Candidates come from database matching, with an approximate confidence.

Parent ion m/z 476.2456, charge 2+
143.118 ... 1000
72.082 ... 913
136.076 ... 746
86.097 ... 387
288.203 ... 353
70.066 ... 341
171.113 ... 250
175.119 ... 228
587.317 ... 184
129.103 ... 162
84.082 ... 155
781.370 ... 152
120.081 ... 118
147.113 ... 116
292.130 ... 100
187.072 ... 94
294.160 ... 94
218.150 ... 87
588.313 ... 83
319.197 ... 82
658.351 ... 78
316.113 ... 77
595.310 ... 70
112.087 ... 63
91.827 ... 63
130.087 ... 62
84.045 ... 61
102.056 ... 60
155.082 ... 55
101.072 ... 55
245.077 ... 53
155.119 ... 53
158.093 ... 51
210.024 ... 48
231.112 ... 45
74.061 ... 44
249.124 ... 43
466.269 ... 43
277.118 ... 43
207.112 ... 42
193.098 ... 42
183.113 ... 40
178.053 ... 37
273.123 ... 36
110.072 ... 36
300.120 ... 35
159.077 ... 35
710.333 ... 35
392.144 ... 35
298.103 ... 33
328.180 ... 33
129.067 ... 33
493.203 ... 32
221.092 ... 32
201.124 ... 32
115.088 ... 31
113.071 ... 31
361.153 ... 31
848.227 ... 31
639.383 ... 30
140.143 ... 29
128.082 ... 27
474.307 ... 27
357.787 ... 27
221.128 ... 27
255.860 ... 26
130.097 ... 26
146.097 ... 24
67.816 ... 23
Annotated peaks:
147.113 → y1+ +K
218.150 → y2+ +A
319.197 → y3+ +T
466.269 → y4+ +F
595.310 → y5+ +E
710.333 → y6+ +D
781.370 → y7+ +A
171.113 → b2+ +AV
129.103 → y1-H2O+
130.087 → y1-NH3+
201.124 → y2-NH3+
143.118 → a2+
298.103 → internal ADE-H2O
316.113 → internal ADE
392.144 → internal DEF
72.082 → imm V
74.061 → imm T
84.045 → imm E-H2O
84.082 → imm K-NH3
102.056 → imm E
120.081 → imm F
Top hit: AVADEFTAK
Probability: 0.99
Elemental formula: C42H66N10O15 | Monoisotopic mass: 950.4709 Da | Matched intensity: 47% | Bond coverage: 7 of 8 | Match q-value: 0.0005 | Source protein: Putative succinate-semialdehyde dehydrogenase [NADP(+)] (gabD2, A0R4Q0) | Residues: 299-307 | Precursor neutral mass: 950.477 Da | Stretches of unproven order: A1-V2

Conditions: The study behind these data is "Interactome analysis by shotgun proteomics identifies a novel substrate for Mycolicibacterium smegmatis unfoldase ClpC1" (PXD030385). Material from Mycolicibacterium smegmatis MC2 155 was analysed. The sample: strain: MC2155; treatment: anti-FLAG co-immunoprecipitation. The proteins were cleaved with trypsin. The instrument in this experiment was Q Exactive.